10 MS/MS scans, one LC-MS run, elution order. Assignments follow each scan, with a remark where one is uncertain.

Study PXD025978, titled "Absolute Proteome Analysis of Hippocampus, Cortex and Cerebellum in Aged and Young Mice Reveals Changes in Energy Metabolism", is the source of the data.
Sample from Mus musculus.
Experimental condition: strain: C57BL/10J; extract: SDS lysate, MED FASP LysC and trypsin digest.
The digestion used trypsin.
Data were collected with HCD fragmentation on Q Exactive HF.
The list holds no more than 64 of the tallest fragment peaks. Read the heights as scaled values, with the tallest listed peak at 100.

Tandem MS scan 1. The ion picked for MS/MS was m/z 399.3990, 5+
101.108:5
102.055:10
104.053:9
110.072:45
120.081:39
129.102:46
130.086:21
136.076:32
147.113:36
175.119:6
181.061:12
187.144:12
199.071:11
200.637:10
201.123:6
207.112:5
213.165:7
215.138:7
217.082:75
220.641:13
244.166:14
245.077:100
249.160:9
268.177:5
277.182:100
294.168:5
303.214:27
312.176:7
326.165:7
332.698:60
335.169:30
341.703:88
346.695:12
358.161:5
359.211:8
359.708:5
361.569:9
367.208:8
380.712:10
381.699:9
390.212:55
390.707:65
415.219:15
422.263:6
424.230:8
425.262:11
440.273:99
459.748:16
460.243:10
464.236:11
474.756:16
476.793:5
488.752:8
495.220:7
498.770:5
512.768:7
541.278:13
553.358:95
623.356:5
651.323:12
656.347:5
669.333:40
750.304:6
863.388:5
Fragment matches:
101.108: K immonium
102.055: E immonium
110.072: H immonium
129.102: y1-H2O
130.086: y1-NH3
147.113: y1
187.144: a2
215.138: b2
220.641: y3 2+
303.214: y2
422.263: y3-H2O
440.273: y3
656.347: y5
Top hit: TIEEQLDEEHLESHRK
Confidence: highly likely, 90%

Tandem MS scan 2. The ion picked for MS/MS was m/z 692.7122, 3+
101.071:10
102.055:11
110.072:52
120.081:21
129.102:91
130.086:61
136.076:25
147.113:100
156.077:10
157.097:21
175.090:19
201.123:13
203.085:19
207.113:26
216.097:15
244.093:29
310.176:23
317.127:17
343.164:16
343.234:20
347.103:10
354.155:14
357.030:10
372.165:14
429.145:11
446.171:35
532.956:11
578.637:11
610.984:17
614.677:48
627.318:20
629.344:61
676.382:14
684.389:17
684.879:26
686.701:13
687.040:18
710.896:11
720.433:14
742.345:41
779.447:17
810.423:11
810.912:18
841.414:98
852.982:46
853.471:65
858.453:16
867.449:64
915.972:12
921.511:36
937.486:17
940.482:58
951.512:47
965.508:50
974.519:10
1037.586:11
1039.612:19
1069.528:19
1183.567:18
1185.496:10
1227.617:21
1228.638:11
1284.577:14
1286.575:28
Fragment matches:
101.071: Q immonium
102.055: E immonium
110.072: H immonium
120.081: F immonium
129.102: y1-H2O
130.086: y1-NH3
147.113: y1
207.113: a2
343.234: y3
354.155: b3-H2O
372.165: b3
614.677: y15 3+
686.701: precursor-H2O 3+
687.040: precursor-NH3 3+
779.447: y13 2+
810.912: b13 2+
852.982: y14 2+
867.449: b14 2+
915.972: b15 2+
921.511: y15 2+
965.508: b16 2+
Top hit: SFHFQSFRENRLAIPVK
Confidence: almost certain, 99%
Likely co-fragmented peptide: VCNEVVDTCLYK, charge 2, m/z 693.33; its peaks: b2 203.085, y2 310.176, b3 317.127, b4 446.171, y5 627.318, y6 742.345, y7 841.414, y8 940.482, y9 1069.528, y10 1183.567, y11 1286.575

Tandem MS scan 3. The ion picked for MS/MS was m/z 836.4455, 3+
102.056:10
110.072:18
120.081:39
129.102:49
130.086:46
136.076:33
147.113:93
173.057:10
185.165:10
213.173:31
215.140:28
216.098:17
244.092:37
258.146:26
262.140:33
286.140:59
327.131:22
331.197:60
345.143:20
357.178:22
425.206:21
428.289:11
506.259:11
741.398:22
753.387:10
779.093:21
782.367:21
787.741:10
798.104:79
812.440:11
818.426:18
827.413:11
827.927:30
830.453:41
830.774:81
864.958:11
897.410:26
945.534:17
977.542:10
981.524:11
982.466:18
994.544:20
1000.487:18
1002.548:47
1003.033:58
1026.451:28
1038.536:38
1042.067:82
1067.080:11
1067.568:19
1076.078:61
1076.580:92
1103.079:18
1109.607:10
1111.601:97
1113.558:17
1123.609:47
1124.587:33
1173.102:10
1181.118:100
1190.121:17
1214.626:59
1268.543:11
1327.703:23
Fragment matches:
102.056: E immonium
110.072: H immonium
120.081: F immonium
129.102: y1-H2O
130.086: y1-NH3
136.076: Y immonium
147.113: y1
173.057: b2
258.146: a3
262.140: y2
286.140: b3
357.178: b4
425.206: y3
741.398: y18 3+
779.093: y19 3+
798.104: y20 3+
830.453: precursor-H2O 3+
830.774: precursor-NH3 3+
945.534: y15 2+
977.542: b17 2+
1002.548: y16 2+
1042.067: b18 2+
1067.080: y17-H2O 2+
1067.568: y17-NH3 2+
1076.078: y17 2+
1076.580: y17 2+ 13C
1103.079: y18-NH3 2+
1111.601: y18 2+
1123.609: b19 2+
1181.118: b20 2+
1327.703: b12-H2O
Top hit: DGLAFNALIHRHRPELIEYDK
Confidence: highly likely, 90%
Likely co-fragmented peptide: EIETYHNLLEGGQEDFESSGAGK, charge 3, m/z 837.38; its peaks: y6 506.259, y8 782.367, b9 1113.558, y13 1268.543

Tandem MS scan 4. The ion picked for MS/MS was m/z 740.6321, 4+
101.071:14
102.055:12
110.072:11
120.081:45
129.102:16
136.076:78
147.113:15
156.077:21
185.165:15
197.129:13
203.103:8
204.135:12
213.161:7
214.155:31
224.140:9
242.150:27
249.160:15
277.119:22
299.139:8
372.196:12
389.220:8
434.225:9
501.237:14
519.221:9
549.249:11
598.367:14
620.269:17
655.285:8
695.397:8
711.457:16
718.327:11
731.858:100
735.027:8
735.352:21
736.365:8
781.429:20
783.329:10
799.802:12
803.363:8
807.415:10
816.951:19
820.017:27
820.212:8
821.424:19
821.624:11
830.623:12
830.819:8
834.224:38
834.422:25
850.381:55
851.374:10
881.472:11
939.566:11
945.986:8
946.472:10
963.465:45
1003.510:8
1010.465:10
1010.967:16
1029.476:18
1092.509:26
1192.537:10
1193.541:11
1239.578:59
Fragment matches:
101.071: Q immonium
102.055: E immonium
129.102: y1-H2O
147.113: y1
185.165: a2
213.161: b2
695.397: y14 2+
736.365: precursor-NH3 4+
781.429: y16 2+
816.951: y17 2+
881.472: y18 2+
945.986: y19 2+
Top hit: LVQDVANNTNEEAGDGTTTATVLARSIAK
Confidence: highly likely, 90%

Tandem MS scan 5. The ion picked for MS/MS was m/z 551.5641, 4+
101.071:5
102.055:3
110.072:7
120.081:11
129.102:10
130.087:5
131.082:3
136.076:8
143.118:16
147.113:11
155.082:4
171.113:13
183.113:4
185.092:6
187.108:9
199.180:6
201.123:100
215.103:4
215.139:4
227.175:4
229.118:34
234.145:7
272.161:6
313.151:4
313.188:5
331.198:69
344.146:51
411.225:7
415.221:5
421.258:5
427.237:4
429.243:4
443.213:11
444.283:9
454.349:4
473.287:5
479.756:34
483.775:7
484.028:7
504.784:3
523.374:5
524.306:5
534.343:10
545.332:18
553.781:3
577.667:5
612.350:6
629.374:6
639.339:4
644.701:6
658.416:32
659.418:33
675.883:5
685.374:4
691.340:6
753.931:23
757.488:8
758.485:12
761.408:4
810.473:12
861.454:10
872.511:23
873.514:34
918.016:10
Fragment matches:
101.071: Q immonium
110.072: H immonium
143.118: a2
171.113: b2
272.161: b3
427.237: y8 2+
473.287: y4
483.775: y18 4+
484.028: y18 4+ 13C
577.667: b17 3+
612.350: y17 3+
629.374: y6
644.701: y18 3+
675.883: b13 2+
753.931: y14 2+
810.473: y15 2+
918.016: y17 2+
Top hit: GLTPSQIGVILRDSHGVAQVR
Confidence: highly likely, 90%
Likely co-fragmented peptide: DLDVITIPSK, charge 2, m/z 550.82; its peaks: y1 147.113, b2 229.118, y2 234.145, y3 331.198, b3 344.146, b4 443.213, y4 444.283, y5 545.332, y6 658.416, y7 757.488, y8 872.511

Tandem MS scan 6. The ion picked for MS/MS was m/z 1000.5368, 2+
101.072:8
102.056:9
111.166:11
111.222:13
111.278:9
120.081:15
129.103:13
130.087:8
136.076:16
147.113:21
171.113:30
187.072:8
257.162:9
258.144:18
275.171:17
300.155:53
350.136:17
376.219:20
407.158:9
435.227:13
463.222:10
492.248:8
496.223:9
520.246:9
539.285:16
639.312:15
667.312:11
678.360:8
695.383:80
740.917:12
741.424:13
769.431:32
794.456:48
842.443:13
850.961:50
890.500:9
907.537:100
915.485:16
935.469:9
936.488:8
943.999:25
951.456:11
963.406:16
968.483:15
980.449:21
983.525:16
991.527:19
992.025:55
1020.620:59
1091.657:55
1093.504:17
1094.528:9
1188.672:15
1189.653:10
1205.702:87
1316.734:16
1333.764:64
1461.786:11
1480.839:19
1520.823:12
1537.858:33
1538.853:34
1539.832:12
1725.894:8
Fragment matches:
101.072: Q immonium
102.056: E immonium
120.081: F immonium
129.103: y1-H2O
130.087: y1-NH3
136.076: Y immonium
147.113: y1
171.113: b2
187.072: int(GE)
257.162: y2-H2O
258.144: y2-NH3
275.171: y2
300.155: b3
350.136: int(GEY)
376.219: y3
407.158: int(GEYG)
435.227: a4
463.222: b4
492.248: a5
496.223: int(YGFQ)
520.246: b5
539.285: y4
639.312: a6
667.312: b6
678.360: y5-NH3
695.383: y5
740.917: y12 2+
741.424: y12 2+ 13C
769.431: y13 2+
794.456: y6
842.443: y14-NH3 2+
850.961: y14 2+
890.500: y7-NH3
907.537: y7
915.485: y15 2+
935.469: y16-NH3 2+
943.999: y16 2+
980.449: b9
991.527: precursor-H2O 2+
992.025: precursor-NH3 2+
1020.620: y8
1091.657: y9
1188.672: y10-NH3
1205.702: y10
1316.734: y11-NH3
1333.764: y11
1461.786: b13
1480.839: y12
1520.823: y13-NH3
1537.858: y13
1538.853: y13 13C
1725.894: b15
Top hit: LGEYGFQNAILVRYTQK
Confidence: almost certain, 99%

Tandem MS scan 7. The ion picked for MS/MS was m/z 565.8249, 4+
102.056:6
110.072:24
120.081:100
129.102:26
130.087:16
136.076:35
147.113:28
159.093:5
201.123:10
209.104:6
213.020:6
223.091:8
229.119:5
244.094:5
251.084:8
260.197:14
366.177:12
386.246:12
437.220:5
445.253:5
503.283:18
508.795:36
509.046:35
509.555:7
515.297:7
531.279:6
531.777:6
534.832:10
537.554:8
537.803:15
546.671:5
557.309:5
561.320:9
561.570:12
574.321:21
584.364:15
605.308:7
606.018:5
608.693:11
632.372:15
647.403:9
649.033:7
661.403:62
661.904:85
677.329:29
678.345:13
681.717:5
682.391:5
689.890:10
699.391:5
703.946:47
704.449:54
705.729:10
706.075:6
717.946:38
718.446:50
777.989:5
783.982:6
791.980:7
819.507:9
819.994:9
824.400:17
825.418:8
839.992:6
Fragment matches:
102.056: E immonium
110.072: H immonium
129.102: y1-H2O
130.087: y1-NH3
147.113: y1
159.093: W immonium
201.123: a2
229.119: b2
366.177: b3
386.246: y7 2+
437.220: b4
508.795: y19 4+
509.046: y19 4+ 13C
537.554: y20 4+
537.803: y20 4+ 13C
546.671: y16 3+
561.320: precursor-H2O 4+
561.570: precursor-NH3 4+
606.018: b17 3+
608.693: y17 3+
632.372: y18 3+
681.717: b19 3+
783.982: y15 2+
819.507: y16 2+
Top hit: LDHAWAGIARAVVEGRLQVAK
Confidence: highly likely, 90%

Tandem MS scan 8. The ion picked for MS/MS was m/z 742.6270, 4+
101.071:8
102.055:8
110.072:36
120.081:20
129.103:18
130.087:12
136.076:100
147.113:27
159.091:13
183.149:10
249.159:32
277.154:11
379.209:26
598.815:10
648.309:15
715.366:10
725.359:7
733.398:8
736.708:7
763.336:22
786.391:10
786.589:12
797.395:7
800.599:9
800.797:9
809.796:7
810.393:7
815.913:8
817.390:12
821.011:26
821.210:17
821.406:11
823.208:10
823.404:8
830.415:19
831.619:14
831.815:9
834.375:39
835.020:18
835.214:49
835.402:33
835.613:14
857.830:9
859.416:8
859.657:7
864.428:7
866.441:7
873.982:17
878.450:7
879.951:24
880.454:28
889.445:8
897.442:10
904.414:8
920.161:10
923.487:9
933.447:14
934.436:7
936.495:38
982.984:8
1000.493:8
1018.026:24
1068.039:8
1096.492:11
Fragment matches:
101.071: Q immonium
102.055: E immonium
110.072: H immonium
129.103: y1-H2O
130.087: y1-NH3
136.076: Y immonium
147.113: y1
159.091: W immonium
249.159: int(LY-CO)
277.154: int(LY)
379.209: b3
648.309: y5
763.336: y6
821.406: b14-H2O 2+
830.415: b14 2+
834.375: y7
879.951: b15 2+
880.454: b15 2+ 13C
933.447: y8
936.495: b16 2+
1018.026: b17 2+
Top hit: LQHPLGVAWDEERQVLYVADSYNHK
Confidence: highly likely, 90%

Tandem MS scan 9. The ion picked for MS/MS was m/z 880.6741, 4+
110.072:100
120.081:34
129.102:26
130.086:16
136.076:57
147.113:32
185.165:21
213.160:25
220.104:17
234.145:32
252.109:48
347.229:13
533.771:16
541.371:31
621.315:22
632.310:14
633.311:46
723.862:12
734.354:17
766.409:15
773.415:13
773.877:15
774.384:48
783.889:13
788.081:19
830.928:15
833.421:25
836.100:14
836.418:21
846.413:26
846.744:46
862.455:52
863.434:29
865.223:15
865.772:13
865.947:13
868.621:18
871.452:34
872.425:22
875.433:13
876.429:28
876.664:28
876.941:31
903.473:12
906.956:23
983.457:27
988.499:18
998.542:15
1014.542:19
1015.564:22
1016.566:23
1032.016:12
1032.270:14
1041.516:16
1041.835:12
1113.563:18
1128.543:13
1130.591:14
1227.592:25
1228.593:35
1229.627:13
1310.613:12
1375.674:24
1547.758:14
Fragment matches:
110.072: H immonium
120.081: F immonium
129.102: y1-H2O
130.086: y1-NH3
136.076: Y immonium
147.113: y1
234.145: y2
252.109: b2
347.229: y3
533.771: y8 2+
766.409: y6
783.889: b14 2+
833.421: b15 2+
846.413: y20 3+
846.744: y20 3+ 13C
903.473: y7
906.956: b16 2+
983.457: b9
988.499: b17 2+
1310.613: y10
Top hit: HNFGPITTDIREGQVFYYAEDYHQQYLSK
Confidence: highly likely, 90%

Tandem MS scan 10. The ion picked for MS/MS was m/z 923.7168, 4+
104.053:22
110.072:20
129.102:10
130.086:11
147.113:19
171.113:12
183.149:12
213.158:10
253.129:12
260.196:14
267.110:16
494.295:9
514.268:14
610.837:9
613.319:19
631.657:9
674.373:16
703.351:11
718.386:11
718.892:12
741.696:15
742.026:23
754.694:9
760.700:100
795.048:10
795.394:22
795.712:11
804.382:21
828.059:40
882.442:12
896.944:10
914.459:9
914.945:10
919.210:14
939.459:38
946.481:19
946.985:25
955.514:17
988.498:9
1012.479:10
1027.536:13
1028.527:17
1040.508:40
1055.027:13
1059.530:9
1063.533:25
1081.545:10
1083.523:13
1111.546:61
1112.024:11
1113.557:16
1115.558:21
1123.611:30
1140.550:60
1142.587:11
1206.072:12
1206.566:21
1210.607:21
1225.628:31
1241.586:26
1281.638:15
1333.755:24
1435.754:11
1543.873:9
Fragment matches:
110.072: H immonium
129.102: y1-H2O
130.086: y1-NH3
147.113: y1
260.196: y2
267.110: b2
919.210: precursor-H2O 4+
1012.479: y8
1055.027: b20-NH3 2+
1063.533: b20 2+
1083.523: y9
1142.587: y32 3+
1225.628: y23 2+
Top hit: HEAIETDIVAYSGRVQAVDAVAAELAAEHYHDIK
Confidence: about even, 60%